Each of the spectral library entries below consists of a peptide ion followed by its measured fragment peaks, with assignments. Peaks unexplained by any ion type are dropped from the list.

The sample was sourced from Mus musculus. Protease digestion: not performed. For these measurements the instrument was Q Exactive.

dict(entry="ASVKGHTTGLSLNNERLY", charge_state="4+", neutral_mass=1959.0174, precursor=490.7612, ions=[(102.055, 46, "Imm-E"), (110.071, 64, "Imm-H"), (136.075, 100, "Imm-Y"), (182.081, 46, "y1"), (451.267, 55, "y3"), (580.307, 59, "y4"), (694.349, 83, "y5"), (746.376, 38, "b15-H2O^2+"), (782.412, 30, "b8"), (791.361, 31, "y6-NH3"), (808.392, 30, "y6"), (924.524, 58, "a10"), (952.517, 41, "b10"), (1039.548, 86, "b11")])
Reliability: 99%

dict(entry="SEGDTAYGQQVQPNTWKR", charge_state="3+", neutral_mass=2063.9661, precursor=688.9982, ions=[(102.055, 5, "Imm-E"), (136.075, 13, "Imm-Y"), (175.118, 13, "y1"), (186.087, 6, "internal GQ"), (189.086, 58, "a2"), (217.081, 43, "b2"), (226.118, 5, "internal QP"), (256.092, 7, "b3-H2O"), (274.103, 14, "b3"), (314.145, 7, "internal GQQ"), (349.150, 5, "internal YGQ"), (389.128, 6, "b4"), (489.291, 5, "y3"), (784.411, 6, "y6-NH3"), (801.435, 100, "y6"), (912.472, 14, "y7-NH3"), (929.493, 36, "y7"), (1028.562, 22, "y8"), (1156.622, 18, "y9"), (1267.650, 7, "y10-NH3"), (1284.680, 6, "y10"), (1324.683, 8, "y11-NH3"), (1341.706, 43, "y11"), (1504.771, 42, "y12"), (1575.806, 23, "y13"), (1676.848, 24, "y14"), (1791.871, 9, "y15"), (1830.876, 15, "y16-H2O"), (1848.891, 61, "y16")])
Reliability: 99%